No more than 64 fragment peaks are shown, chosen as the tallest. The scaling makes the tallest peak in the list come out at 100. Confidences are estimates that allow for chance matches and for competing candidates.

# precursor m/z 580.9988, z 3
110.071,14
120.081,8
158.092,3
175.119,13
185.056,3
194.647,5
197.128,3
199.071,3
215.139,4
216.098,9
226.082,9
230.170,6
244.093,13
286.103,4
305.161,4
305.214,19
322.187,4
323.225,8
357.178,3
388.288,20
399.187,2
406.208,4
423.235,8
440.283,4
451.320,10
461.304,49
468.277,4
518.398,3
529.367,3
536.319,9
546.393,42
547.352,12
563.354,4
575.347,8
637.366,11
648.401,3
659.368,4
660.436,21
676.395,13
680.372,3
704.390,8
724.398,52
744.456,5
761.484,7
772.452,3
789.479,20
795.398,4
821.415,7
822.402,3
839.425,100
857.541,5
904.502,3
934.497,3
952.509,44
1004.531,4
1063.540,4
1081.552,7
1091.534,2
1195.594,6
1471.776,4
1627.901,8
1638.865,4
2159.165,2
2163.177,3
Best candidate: IK[+304.2071]NEIDSTLTFR
P(correct): 99%
Formula: C71[13C]7H130N18[15N]2O24 | Calculated monoisotopic mass: 1739.9742 Da | Error: +0.2 ppm | Share of listed intensity explained: 71% | Bonds covered: 11 of 11 | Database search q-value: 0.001 | Order not fixed by the main ion series: none
Annotated peaks:
  839.425 y7
  724.398 y6
  952.509 y8
  546.393 b2
  660.436 b3
  789.479 b4
  305.214 whole tag
  175.119 y1
  244.093 int. NE
  676.395 int. K[+304.2071]NE
  547.352 int. K[+304.2071]N
  637.366 y5
  536.319 y4
  226.082 int. NE-H2O
  216.098 int. NE-CO
  423.235 y3
  120.081 imm F
  1627.901 y11
  761.484 a4
  1081.552 y9
  821.415 y7-H2O
  1195.594 y10
  305.161 y2-NH3
  406.208 y3-NH3
  215.139 int. TL
  1063.540 y9-H2O
  322.187 y2
  934.497 y8-H2O
  197.128 int. TL-H2O
  529.367 b2-NH3
  772.452 b4-NH3
  822.402 y7-NH3
  158.092 y1-NH3
  357.178 int. NEI
  518.398 a2

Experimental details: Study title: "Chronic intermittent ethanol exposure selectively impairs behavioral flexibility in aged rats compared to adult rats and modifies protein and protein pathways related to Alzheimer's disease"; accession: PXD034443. Sample organism: Rattus norvegicus. Conditions of this sample: material: hippocampus; time: young adult (8 weeks old at start); tmt mix: ethanol gavage and water gavage rats; fraction: 24. Digestion protease: trypsin. Acquisition instrument: Q Exactive HF.